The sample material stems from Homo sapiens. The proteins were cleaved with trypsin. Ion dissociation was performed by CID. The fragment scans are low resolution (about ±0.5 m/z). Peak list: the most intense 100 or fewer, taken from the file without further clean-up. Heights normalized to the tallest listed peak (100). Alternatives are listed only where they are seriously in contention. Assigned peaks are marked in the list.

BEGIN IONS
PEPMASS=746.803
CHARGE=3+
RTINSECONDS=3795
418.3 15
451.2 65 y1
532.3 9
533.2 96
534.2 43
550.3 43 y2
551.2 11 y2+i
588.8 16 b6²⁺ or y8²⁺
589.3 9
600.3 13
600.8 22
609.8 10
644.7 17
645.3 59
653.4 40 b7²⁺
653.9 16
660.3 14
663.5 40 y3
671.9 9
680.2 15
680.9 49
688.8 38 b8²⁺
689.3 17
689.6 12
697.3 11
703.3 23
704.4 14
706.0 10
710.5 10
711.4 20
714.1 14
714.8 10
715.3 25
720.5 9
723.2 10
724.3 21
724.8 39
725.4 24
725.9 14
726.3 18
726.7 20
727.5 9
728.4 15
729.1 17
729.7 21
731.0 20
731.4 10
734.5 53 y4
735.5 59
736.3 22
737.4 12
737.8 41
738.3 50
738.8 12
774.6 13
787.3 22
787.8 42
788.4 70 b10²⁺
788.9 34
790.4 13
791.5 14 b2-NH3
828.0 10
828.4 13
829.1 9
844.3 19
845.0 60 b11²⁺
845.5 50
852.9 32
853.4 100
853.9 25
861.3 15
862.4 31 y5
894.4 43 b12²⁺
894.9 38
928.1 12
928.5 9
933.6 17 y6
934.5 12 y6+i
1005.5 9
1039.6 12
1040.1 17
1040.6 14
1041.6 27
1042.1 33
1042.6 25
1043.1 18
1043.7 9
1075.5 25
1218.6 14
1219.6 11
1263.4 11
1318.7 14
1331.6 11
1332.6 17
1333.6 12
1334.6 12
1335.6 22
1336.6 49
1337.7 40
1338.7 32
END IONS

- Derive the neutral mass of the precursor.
  Neutral mass: 2237.387 Da; formula: (m/z − 1.00728) × 3.

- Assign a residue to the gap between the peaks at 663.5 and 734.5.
  Delta = 71.0; match: alanine (A) (residue mass 71.0).

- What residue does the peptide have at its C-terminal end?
  The residue is lysine (K).

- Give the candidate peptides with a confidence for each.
  (+304.21)-K(+304.21)ATGPLEAQALVK(+304.21) [very strong]

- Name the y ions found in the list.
  y1, y2, y3, y4, y5 and y6.

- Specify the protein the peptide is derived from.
  Protein TMED8 (TMED8, Q6PL24), residues 83 to 95.

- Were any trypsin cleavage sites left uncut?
  Missed after K1; count 1.

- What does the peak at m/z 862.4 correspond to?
  The peak at m/z 862.4 comes from y5, that is, the last 5 residues (QALVK), charge 1+.